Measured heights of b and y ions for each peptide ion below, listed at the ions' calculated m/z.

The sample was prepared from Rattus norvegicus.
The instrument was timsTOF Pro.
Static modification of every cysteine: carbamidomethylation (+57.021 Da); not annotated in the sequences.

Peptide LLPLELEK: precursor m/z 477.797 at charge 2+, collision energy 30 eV
227.175 (527) [b2+]  276.155 (354) [y2+]  389.239 (409) [y3+]  518.282 (304) [y4+]
631.366 (350) [y5+]  728.419 (999) [y6+]  841.503 (340) [y7+]

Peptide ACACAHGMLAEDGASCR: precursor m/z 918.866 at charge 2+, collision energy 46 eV
463.143 (783) [b4+]  550.240 (594) [y5+]  665.267 (999) [y6+]  671.239 (945) [b6+]
728.260 (540) [b7+]  794.310 (999) [y7+]  859.301 (621) [b8+]  865.347 (702) [y8+]
978.431 (688) [y9+]  1109.471 (432) [y10+]  1166.493 (567) [y11+]  1303.552 (945) [y12+]
1374.589 (472) [y13+]  1415.550 (283) [b14+]

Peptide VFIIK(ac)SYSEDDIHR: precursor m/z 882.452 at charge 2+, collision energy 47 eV
247.144 (634) [b2+]  360.228 (621) [b3+]  425.262 (426) [y3+]  473.312 (166) [b4+]
540.289 (260) [y4+]  643.418 (219) [b5+]  655.316 (166) [y5+]  784.358 (215) [y6+]
871.390 (280) [y7+]  893.513 (130) [b7+]  1034.454 (223) [y8+]  1121.486 (999) [y9+]
1224.615 (199) [b10+]  1291.591 (361) [y10+]  1339.642 (102) [b11+]  1404.675 (199) [y11+]

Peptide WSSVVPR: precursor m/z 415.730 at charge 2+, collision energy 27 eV
272.172 (366) [y2+]  371.240 (385) [y3+]  470.309 (385) [y4+]  557.341 (872) [y5+]
644.373 (999) [y6+]

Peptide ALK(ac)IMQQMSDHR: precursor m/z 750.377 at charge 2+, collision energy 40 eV
312.178 (239) [y2+]  355.234 (999) [b3+]  427.205 (216) [y3+]  468.318 (137) [b4+]
514.237 (135) [y4+]  599.359 (135) [b5+]  645.277 (102) [y5+]  727.417 (199) [b6+]
773.336 (256) [y6+]  855.476 (120) [b7+]  901.394 (324) [y7+]  1032.435 (382) [y8+]
1145.519 (218) [y9+]  1188.575 (79) [b10+]  1315.625 (135) [y10+]

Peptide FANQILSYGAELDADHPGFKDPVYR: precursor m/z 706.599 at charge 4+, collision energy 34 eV
219.113 (28) [b2+]  267.655 (152) [y4++]  325.169 (112) [y5++]  333.156 (174) [b3+]
338.182 (103) [y2+]  437.251 (100) [y3+]  461.214 (489) [b4+]  491.261 (109) [y8++]
534.303 (931) [y4+]  539.788 (299) [y9++]  574.298 (526) [b5+]  608.317 (159) [y10++]
649.330 (174) [y5+]  665.831 (204) [y11++]  687.382 (421) [b6+]  701.349 (270) [y12++]
758.863 (999) [y13++]  774.414 (288) [b7+]  777.425 (79) [y6+]  815.405 (699) [y14++]
873.410 (31) [b16++]  879.926 (418) [y15++]  915.444 (397) [y16++]  924.494 (40) [y7+]
937.478 (112) [b8+]  943.955 (828) [y17++]  981.515 (269) [y8+]  994.499 (114) [b9+]
1025.487 (144) [y18++]  1065.536 (30) [b10+]  1069.003 (378) [y19++]  1078.568 (340) [y9+]
1125.545 (92) [y20++]  1145.542 (134) [b21++]  1182.087 (201) [y21++]  1194.579 (76) [b11+]
1215.627 (158) [y10+]  1246.116 (70) [y22++]  1516.718 (86) [y13+]

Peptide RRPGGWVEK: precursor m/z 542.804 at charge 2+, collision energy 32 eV
276.155 (474) [y2+]  313.210 (231) [b2+]  375.224 (181) [y3+]  467.284 (213) [b4+]
524.305 (176) [b5+]  561.303 (156) [y4+]  618.325 (274) [y5+]  675.346 (346) [y6+]
710.385 (241) [b6+]  772.399 (999) [y7+]  809.453 (233) [b7+]  928.500 (201) [y8+]
938.495 (181) [b8+]

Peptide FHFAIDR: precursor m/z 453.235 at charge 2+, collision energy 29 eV
285.135 (323) [b2+]  290.146 (132) [y2+]  403.230 (138) [y3+]  432.203 (179) [b3+]
474.267 (358) [y4+]  621.336 (999) [y5+]  731.351 (91) [b6+]  758.394 (235) [y6+]

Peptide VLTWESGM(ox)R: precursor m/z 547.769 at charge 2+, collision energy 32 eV
213.160 (999) [b2+]  314.207 (467) [b3+]  379.176 (642) [y3+]  466.208 (809) [y4+]
595.250 (605) [y5+]  781.330 (408) [y6+]  882.377 (474) [y7+]  995.461 (277) [y8+]

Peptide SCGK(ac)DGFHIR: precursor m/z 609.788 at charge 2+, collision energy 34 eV
288.203 (212) [y2+]  305.091 (352) [b3+]  425.262 (753) [y3+]  475.197 (323) [b4+]
572.330 (294) [y4+]  590.224 (280) [b5+]  629.352 (922) [y5+]  744.379 (864) [y6+]
914.484 (396) [y7+]  931.373 (188) [b8+]  971.506 (999) [y8+]  1044.457 (159) [b9+]

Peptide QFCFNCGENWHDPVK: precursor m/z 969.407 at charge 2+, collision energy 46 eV
343.234 (826) [y3+]  436.165 (612) [b3+]  583.233 (642) [b4+]  595.320 (999) [y5+]
697.276 (92) [b5+]  781.399 (469) [y6+]  895.442 (805) [y7+]  1024.485 (398) [y8+]
1043.371 (775) [b8+]  1081.506 (764) [y9+]  1241.537 (612) [y10+]  1355.580 (398) [y11+]
1595.579 (785) [b12+]

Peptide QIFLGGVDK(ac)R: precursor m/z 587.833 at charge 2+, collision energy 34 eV
242.150 (119) [b2+]  345.224 (182) [y2+]  389.218 (165) [b3+]  460.251 (71) [y3+]
502.302 (85) [b4+]  559.320 (76) [y4+]  559.324 (77) [b5+]  616.341 (229) [y5+]
616.345 (249) [b6+]  673.363 (999) [y6+]  715.414 (18) [b7+]  786.447 (551) [y7+]
830.441 (37) [b8+]  933.515 (589) [y8+]  1046.599 (53) [y9+]

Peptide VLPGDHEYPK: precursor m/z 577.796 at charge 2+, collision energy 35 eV
244.166 (284) [y2+]  407.229 (353) [y3+]  536.271 (154) [y4+]  673.330 (315) [y5+]
845.379 (246) [y7+]  942.432 (999) [y8+]